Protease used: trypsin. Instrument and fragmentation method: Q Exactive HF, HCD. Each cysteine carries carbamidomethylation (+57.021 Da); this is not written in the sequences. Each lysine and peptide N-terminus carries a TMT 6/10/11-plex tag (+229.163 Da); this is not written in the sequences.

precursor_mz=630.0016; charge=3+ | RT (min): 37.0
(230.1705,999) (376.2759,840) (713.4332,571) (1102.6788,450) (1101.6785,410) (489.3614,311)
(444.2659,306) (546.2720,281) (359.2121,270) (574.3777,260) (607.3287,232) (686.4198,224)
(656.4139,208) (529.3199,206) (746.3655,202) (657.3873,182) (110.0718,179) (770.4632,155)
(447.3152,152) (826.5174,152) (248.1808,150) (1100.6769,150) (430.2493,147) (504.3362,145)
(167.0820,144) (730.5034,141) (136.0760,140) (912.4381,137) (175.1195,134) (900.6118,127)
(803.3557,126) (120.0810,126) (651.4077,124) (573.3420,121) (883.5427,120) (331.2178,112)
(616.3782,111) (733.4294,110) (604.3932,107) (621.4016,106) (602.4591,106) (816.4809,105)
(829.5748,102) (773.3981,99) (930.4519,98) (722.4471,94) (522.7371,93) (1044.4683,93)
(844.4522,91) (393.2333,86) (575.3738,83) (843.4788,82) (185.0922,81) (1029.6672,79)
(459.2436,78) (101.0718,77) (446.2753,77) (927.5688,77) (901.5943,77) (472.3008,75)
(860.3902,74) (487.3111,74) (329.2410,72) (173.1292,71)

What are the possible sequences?
NDSPCGTTIGPILASR
Posterior probability: 99%

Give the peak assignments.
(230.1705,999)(intact tag) (376.2759,840)(?) (713.4332,571)(y7) (1102.6788,450)(?) (1101.6785,410)(?) (489.3614,311)(?)
(444.2659,306)(?) (546.2720,281)(b3) (359.2121,270)(?) (574.3777,260)(?) (607.3287,232)(?) (686.4198,224)(?)
(656.4139,208)(y6) (529.3199,206)(?) (746.3655,202)(?) (657.3873,182)(?) (110.0718,179)(?) (770.4632,155)(?)
(447.3152,152)(?) (826.5174,152)(y8) (248.1808,150)(?) (1100.6769,150)(?) (430.2493,147)(?) (504.3362,145)(?)
(167.0820,144)(?) (730.5034,141)(?) (136.0760,140)(?) (912.4381,137)(?) (175.1195,134)(y1) (900.6118,127)(?)
(803.3557,126)(b5) (120.0810,126)(?) (651.4077,124)(?) (573.3420,121)(?) (883.5427,120)(?) (331.2178,112)(?)
(616.3782,111)(?) (733.4294,110)(?) (604.3932,107)(?) (621.4016,106)(?) (602.4591,106)(?) (816.4809,105)(?)
(829.5748,102)(?) (773.3981,99)(?) (930.4519,98)(?) (722.4471,94)(?) (522.7371,93)(?) (1044.4683,93)(b8-H2O)
(844.4522,91)(?) (393.2333,86)(?) (575.3738,83)(?) (843.4788,82)(?) (185.0922,81)(?) (1029.6672,79)(?)
(459.2436,78)(b2) (101.0718,77)(?) (446.2753,77)(y4) (927.5688,77)(y9) (901.5943,77)(?) (472.3008,75)(?)
(860.3902,74)(b6) (487.3111,74)(?) (329.2410,72)(?) (173.1292,71)(?)